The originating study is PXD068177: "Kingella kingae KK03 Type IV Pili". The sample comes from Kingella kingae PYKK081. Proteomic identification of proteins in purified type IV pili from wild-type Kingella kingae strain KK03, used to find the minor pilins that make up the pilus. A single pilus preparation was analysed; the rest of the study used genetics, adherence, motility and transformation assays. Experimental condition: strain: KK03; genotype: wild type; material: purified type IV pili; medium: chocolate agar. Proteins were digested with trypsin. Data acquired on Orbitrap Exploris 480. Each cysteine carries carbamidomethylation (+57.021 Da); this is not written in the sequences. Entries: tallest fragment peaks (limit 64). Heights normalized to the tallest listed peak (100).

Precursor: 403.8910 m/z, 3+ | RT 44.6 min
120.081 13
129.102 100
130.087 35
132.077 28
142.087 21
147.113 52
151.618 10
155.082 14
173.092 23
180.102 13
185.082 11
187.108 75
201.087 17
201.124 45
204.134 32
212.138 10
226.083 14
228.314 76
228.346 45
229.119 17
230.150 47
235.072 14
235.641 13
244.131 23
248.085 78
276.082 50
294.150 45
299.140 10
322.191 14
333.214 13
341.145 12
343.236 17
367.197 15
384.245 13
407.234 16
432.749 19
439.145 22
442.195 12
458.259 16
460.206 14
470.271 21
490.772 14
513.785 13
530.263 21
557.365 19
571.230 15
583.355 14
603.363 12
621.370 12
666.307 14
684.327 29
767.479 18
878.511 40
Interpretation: NQAEALIHSVK, probability 0.99
Formula: C52H88N16O17; Mass error: -0.1 ppm; Share of listed intensity explained: 25%; From protein: Chaperone protein DnaK (dnaK, A0AAX2J2T9); Organism: Kingella kingae; Precursor neutral mass: 1208.651 Da; Order not shown by the fragments: N1-E4, A5-L6, S9-V10
Annotated peaks:
* 129.102 = y1-H2O
* 130.087 = y1-NH3
* 147.113 = y1
* 226.083 = b2-NH3
* 235.641 = y4++
* 333.214 = y3
* 384.245 = y7++
* 470.271 = y4
* 583.355 = y5
* 767.479 = y7
* 878.511 = y8-H2O